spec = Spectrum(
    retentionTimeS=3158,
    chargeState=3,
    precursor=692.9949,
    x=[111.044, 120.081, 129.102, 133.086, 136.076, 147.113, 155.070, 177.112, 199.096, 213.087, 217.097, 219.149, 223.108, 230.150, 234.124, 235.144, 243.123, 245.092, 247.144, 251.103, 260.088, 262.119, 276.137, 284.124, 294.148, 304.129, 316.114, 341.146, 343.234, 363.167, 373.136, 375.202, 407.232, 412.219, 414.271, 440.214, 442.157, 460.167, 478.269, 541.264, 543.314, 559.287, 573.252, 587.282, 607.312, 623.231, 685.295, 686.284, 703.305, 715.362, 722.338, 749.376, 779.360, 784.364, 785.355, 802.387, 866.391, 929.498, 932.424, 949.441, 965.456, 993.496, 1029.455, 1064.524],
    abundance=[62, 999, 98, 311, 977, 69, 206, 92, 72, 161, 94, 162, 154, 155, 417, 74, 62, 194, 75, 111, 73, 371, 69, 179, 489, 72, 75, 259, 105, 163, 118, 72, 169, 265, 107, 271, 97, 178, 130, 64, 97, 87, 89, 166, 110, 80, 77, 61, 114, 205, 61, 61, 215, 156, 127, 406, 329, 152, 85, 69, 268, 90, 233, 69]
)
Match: NFTPDAGVFVYSGDEAIM[Oxidation]K, 99%
Modifications: oxidation on M18 | Measured neutral mass: 2075.963 Da
Assigned peaks: 147.113 (y1), 294.148 (y2), 407.232 (y3), 478.269 (y4), 607.312 (y5), 722.338 (y6), 779.360 (y7), 866.391 (y8), 1029.455 (y9), 262.119 (b2), 363.167 (b3), 703.305 (b7), 949.441 (b9), 129.102 (y1-H2O), 230.150 (y2-CH4SO), 276.137 (y2-H2O), 343.234 (y3-CH4SO), 414.271 (y4-CH4SO), 543.314 (y5-CH4SO), 715.362 (y7-CH4SO), 965.456 (y9-CH4SO), 1064.524 (y10-CH4SO), 245.092 (b2-NH3), 685.295 (b7-H2O), 686.284 (b7-NH3), 784.364 (b8-H2O), 234.124 (a2), 213.087 (internal PD), 219.149 (internal VF-CO), 223.108 (internal YS-CO), 247.144 (internal VF), 251.103 (internal YS), 260.088 (internal SGD), 284.124 (internal PDA), 316.114 (internal DEA), 341.146 (internal PDAG), 373.136 (internal GDEA), 375.202 (internal AGVF), 440.214 (internal PDAGV), 587.282 (internal PDAGVF), 120.081 (imm. F), 136.076 (imm. Y)

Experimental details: The proteins had been digested by trypsin. Note that the data were acquired on Orbitrap Fusion with HCD fragmentation.